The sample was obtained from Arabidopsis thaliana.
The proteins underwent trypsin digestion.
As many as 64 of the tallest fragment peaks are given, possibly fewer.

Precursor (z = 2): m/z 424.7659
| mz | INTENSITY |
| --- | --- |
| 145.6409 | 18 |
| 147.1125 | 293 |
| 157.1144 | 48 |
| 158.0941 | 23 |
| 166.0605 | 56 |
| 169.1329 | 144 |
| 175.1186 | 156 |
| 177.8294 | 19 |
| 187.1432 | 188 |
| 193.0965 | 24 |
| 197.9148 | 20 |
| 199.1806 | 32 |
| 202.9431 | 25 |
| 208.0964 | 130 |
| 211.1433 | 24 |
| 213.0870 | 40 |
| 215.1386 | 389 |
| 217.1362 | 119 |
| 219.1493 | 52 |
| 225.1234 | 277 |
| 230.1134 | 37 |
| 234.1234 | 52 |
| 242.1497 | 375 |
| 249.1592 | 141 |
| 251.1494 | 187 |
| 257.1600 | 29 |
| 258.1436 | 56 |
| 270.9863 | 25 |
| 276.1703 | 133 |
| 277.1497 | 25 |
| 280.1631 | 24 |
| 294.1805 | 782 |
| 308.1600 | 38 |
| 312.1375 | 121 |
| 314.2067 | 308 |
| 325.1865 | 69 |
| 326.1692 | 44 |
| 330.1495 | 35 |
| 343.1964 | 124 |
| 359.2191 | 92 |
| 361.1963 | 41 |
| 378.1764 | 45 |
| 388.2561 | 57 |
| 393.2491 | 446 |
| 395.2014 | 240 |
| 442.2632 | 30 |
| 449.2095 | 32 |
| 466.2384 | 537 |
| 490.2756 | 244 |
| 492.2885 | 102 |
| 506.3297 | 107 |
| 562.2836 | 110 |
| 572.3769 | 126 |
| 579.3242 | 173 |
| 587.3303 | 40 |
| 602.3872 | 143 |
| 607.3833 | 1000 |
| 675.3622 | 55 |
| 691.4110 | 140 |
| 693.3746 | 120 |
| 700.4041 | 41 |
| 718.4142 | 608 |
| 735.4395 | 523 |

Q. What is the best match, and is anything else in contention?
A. LQTIVFK 0.99

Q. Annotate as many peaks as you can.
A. 147.1125: y(1) | 294.1805: y(2) | 393.2491: y(3) | 506.3297: y(4) | 607.3833: y(5) | 735.4395: y(6) | 242.1497: b(2) | 343.1964: b(3) | 276.1703: y(2)-H2O | 718.4142: y(6)-NH3 | 359.2191: y(6)-H2O^2 | 225.1234: b(2)-NH3 | 325.1865: b(3)-H2O | 326.1692: b(3)-NH3 | 187.1432: int(TI-CO) | 215.1386: int(TI) | 230.1134: int(QT) | 314.2067: int(TIV) | 442.2632: int(QTIV)